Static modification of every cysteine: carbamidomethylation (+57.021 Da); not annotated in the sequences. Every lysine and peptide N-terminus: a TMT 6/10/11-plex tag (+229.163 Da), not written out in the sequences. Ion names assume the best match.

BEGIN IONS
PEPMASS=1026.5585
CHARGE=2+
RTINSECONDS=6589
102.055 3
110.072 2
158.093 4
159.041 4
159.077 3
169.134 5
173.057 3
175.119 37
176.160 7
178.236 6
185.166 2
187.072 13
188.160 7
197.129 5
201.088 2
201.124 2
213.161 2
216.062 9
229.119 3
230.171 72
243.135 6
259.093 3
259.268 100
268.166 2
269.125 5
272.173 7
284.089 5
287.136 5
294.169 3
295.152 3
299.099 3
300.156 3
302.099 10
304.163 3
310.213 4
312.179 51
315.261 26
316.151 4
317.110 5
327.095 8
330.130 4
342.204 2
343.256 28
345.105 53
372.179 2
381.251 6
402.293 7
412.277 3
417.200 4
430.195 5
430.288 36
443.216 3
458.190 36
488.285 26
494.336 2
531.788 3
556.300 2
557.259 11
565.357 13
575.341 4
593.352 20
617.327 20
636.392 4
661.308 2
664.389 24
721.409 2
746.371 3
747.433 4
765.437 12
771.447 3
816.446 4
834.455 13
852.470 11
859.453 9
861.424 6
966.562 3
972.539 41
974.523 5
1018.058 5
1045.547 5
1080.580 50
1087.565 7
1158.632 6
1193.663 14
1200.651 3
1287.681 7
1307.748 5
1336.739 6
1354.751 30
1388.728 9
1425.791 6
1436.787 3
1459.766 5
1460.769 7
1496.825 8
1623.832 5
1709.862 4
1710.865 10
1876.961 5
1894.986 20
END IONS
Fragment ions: 175.119 y1; 304.163 y2; 488.285 y4; 617.327 y5; 746.371 y6; 859.453 y7; 972.539 y8; 1087.565 y9; 1200.651 y10; 1287.681 y11; 1388.728 y12; 1459.766 y13; 1709.862 y15; 343.256 b1; 430.288 b2; 593.352 b3; 664.389 b4; 765.437 b5; 852.470 b6; 1080.580 b8; 1193.663 b9; 158.093 y1-NH3; 287.136 y2-NH3; 412.277 b2-H2O; 575.341 b3-H2O; 747.433 b5-H2O; 834.455 b6-H2O; 315.261 a1; 402.293 a2; 565.357 a3; 636.392 a4; 201.088 EA internal; 201.124 SL internal; 229.119 LD internal; 243.135 LE internal; 259.093 EE internal; 316.151 SLD internal; 330.130 EEA internal; 342.204 LDL internal; 372.179 LEE internal; 417.200 TSLD internal; 443.216 LEEA internal; 102.055 immonium E; 230.171 intact tag; 1460.769 y13 M+1
Proposed peptide: LSYATSLDLLEEAIER
Est. probability: 0.99
Mass error: +1.7 ppm | Matched intensity: 52% | Cleavages seen: 14 of 15 | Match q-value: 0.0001 | Protein match: Aspartate aminotransferase (aspB, P53001) | Position in protein: 369-384 | Order taken from the database: A13-I14

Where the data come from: The sample was sourced from Bacillus subtilis PY79. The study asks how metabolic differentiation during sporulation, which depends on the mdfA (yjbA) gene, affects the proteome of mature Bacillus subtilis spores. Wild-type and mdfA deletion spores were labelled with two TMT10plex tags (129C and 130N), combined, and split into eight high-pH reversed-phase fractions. Enzymatic digestion was performed using trypsin. Acquisition was done on Orbitrap Fusion.